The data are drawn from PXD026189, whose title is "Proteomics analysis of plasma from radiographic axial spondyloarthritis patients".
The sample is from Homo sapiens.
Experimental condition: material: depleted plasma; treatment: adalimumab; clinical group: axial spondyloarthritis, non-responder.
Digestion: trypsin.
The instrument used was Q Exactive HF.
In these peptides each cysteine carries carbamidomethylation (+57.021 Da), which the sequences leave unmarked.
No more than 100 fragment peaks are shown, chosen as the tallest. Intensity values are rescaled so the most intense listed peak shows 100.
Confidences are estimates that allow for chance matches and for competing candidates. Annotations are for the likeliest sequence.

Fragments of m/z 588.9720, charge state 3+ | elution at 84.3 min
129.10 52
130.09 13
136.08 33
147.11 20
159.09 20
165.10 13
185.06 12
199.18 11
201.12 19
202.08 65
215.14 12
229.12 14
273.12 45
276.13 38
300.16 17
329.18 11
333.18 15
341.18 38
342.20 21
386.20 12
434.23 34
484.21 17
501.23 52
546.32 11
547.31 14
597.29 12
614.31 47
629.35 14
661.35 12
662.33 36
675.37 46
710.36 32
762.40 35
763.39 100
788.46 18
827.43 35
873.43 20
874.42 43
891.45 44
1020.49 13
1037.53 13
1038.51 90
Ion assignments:
y1 147.11
y3 333.18
y4 434.23
y5 547.31
y6 662.33
y7 763.39
y8 891.45
y9 1038.51
b2 202.08
b3 273.12
b4 386.20
b5 501.23
b6 614.31
y1-H2O 129.10
y1-NH3 130.09
y8-H2O 873.43
y8-NH3 874.42
y9-H2O 1020.49
b2-NH3 185.06
b5-NH3 484.21
b6-NH3 597.29
int LD-CO 201.12
int LT 215.14
int LD 229.12
int FQ 276.13
int ALD 300.16
int LDI 342.20
Sequence: SNALDIIFQTDLTGQ[+0.9840]K 98%
Mass error: +0.0 ppm
Share of listed intensity explained: 72%
Bond coverage: 13 of 15
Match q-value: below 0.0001
Species: Homo sapiens
Order not fixed by the main ion series: S1-N2, G14-Q15